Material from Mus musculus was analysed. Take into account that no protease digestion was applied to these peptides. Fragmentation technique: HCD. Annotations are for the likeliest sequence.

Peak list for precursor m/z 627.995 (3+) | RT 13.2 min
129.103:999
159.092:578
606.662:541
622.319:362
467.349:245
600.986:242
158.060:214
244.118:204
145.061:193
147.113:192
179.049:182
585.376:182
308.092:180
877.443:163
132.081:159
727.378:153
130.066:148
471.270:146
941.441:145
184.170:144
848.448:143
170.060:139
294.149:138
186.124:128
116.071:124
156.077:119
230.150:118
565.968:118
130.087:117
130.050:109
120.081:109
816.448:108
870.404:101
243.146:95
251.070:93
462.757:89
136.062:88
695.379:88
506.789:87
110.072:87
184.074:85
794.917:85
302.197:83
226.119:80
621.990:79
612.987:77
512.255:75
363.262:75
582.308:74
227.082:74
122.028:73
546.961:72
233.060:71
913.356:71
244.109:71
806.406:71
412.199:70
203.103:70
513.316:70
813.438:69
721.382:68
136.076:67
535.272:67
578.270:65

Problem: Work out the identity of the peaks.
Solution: y_1 = 147.11, y_2 = 294.15, y_4 = 512.26, y_7 = 870.40, y_8 = 941.44, y_9²⁺ = 535.27, y_13²⁺ = 727.38, y_15³⁺ = 546.96, y_16²⁺ = 848.45, y_16³⁺ = 565.97, b_2 = 244.11, b_8 = 813.44, b_9²⁺ = 471.27, b_10²⁺ = 506.79, b_14²⁺ = 721.38, b_15²⁺ = 794.92, y_1-H2O = 129.10, y_1-NH3 = 130.09, y_2-CH4SO = 230.15, y_7-CH4SO = 806.41, y_8-CH4SO = 877.44, y_13-CH4SO²⁺ = 695.38, y_16-CH4SO²⁺ = 816.45, b_4-NH3 = 412.20, b_9-NH3²⁺ = 462.76, precursor-CH4SO³⁺ = 606.66, precursor-H2O³⁺ = 621.99, precursor-NH3³⁺ = 622.32, internal GGK = 243.15, Imm-F = 120.08, Imm-W = 159.09

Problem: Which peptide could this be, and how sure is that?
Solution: WGGKAANKKATQEAFM(ox)K
Estimated probability: 99%